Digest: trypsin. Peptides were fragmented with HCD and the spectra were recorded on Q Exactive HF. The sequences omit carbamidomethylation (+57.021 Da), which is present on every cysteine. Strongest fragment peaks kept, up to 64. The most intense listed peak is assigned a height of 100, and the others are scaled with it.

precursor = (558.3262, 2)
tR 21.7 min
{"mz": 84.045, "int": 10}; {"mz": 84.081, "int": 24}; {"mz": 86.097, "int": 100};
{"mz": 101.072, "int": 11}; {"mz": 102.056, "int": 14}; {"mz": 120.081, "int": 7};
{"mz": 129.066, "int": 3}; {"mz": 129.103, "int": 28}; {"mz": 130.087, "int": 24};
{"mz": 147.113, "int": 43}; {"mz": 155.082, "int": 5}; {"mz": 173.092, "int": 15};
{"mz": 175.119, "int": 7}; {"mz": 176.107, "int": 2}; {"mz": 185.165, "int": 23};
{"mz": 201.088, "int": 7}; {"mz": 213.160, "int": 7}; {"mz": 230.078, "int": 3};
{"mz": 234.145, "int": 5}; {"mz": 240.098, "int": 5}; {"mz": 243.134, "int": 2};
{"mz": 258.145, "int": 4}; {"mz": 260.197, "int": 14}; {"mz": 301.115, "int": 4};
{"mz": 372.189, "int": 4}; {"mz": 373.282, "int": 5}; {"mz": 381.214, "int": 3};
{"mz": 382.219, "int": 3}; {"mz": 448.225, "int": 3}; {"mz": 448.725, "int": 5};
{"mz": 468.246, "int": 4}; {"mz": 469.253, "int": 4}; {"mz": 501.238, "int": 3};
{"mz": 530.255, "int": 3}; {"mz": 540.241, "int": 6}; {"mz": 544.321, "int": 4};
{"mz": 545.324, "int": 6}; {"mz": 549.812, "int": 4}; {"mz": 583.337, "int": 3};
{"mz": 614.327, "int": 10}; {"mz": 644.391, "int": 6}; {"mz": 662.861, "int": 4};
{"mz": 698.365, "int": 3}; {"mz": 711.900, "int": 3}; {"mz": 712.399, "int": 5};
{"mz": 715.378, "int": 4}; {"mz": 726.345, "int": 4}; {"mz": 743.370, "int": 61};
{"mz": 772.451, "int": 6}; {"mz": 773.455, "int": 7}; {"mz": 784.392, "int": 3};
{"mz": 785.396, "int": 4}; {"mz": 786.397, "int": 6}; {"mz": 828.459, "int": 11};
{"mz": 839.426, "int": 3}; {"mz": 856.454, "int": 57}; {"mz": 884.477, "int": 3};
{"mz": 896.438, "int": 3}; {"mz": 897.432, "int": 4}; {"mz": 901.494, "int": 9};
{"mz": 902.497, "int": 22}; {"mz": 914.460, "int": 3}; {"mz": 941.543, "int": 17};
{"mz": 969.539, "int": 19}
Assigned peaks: [(147.11, "y1"), (260.20, "y2"), (373.28, "y3"), (501.24, "b4"), (614.33, "b5"), (743.37, "b6"), (372.19, "b6(2+)"), (856.45, "b7"), (969.54, "b8"), (129.10, "y1-H2O"), (130.09, "y1-NH3"), (726.35, "b6-NH3"), (839.43, "b7-NH3"), (715.38, "a6"), (828.46, "a7"), (941.54, "a8"), (549.81, "prec-NH3(2+)"), (243.13, "int(LE)"), (84.05, "imm. E-H2O"), (84.08, "imm. K-NH3"), (86.10, "imm. L/I"), (101.07, "imm. Q"), (102.06, "imm. E")]
Candidate: RQESLELIK (80%)